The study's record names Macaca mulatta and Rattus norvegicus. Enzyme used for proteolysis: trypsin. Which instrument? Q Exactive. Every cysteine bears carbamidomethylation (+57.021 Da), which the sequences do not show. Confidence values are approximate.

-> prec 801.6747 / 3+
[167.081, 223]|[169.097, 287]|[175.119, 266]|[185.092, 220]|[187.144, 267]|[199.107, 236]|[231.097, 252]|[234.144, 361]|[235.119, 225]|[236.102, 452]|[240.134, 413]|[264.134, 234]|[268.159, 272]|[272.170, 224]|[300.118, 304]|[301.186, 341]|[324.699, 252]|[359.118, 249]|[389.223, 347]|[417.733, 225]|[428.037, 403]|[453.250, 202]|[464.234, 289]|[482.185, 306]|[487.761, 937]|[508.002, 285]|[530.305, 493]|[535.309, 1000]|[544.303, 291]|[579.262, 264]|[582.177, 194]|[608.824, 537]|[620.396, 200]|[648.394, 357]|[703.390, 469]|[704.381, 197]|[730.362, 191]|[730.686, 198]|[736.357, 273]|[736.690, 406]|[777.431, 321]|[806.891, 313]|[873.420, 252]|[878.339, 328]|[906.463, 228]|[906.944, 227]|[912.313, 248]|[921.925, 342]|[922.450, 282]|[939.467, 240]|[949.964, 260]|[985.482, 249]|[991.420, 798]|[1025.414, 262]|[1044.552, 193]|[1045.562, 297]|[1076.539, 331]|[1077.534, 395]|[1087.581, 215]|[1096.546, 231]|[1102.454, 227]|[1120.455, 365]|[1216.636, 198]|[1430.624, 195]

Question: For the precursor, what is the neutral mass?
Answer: Using (m/z − 1.00728) × 3, the mass is 2402.002 Da.

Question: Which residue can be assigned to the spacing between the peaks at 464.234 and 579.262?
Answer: Spacing 115.028 -> aspartate (D), residue mass 115.027.

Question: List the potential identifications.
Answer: RQLHIEGAS[+79.9663]LELS[+79.9663]DDDTESK
Estimated confidence: 0.99
Could also be: none found

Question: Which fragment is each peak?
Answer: 234.144 = y2, 268.159 = b4++, 324.699 = b5++, 389.223 = b6++, 417.733 = b7++, 453.250 = b8++, 464.234 = y4, 487.761 = b9-H3PO4++, 535.309 = b4, 544.303 = b10-H3PO4++, 579.262 = y5, 608.824 = b11-H3PO4++, 620.396 = a5, 648.394 = b5, 777.431 = b6, 878.339 = y8-H3PO4, 991.420 = y9-H3PO4, 1120.455 = y10-H3PO4, 1216.636 = b11-H3PO4

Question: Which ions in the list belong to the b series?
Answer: b4, b5, b6, b7 and b8.